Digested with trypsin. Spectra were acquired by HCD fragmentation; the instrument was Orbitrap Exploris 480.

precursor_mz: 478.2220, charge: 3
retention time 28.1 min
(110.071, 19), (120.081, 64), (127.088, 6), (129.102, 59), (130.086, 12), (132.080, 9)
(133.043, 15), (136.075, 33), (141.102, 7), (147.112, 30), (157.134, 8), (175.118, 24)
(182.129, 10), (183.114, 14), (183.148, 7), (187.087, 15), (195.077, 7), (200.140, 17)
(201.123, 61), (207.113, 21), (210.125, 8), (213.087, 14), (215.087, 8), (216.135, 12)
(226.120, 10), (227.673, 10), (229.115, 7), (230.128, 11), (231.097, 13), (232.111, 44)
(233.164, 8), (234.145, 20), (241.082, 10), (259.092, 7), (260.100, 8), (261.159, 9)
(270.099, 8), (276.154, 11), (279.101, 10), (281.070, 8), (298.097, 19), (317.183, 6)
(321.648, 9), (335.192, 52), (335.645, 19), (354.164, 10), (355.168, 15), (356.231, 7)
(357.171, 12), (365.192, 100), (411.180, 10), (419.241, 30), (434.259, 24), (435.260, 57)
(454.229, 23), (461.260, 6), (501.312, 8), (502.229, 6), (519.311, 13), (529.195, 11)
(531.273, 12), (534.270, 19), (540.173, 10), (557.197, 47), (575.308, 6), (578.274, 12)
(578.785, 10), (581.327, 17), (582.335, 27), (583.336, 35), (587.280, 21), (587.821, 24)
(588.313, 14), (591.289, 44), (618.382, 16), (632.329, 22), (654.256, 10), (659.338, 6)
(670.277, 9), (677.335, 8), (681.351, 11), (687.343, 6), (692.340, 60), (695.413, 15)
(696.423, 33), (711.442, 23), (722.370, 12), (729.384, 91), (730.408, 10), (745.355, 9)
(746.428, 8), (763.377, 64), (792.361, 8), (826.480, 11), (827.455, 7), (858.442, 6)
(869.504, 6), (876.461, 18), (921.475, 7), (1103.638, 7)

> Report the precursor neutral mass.
The calculation (m/z − 1.00728) × 3 returns 1431.644 Da.

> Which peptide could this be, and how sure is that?
* C(cam)VC(cam)HLATGDMLR - 0.99

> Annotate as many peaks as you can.
175.118 y1; 419.241 y3; 210.125 y3++; 534.270 y4; 591.289 y5; 692.340 y6; 763.377 y7; 876.461 y8; 587.280 y10++; 557.197 b4; 279.101 b4++; 670.277 b5; 335.645 b5++; 745.355 y7-H2O; 858.442 y8-H2O; 578.274 y10-H2O++; 270.099 b4-H2O++; 133.043 a1; 232.111 a2; 411.180 internal-C(cam)HL; 110.071 H immonium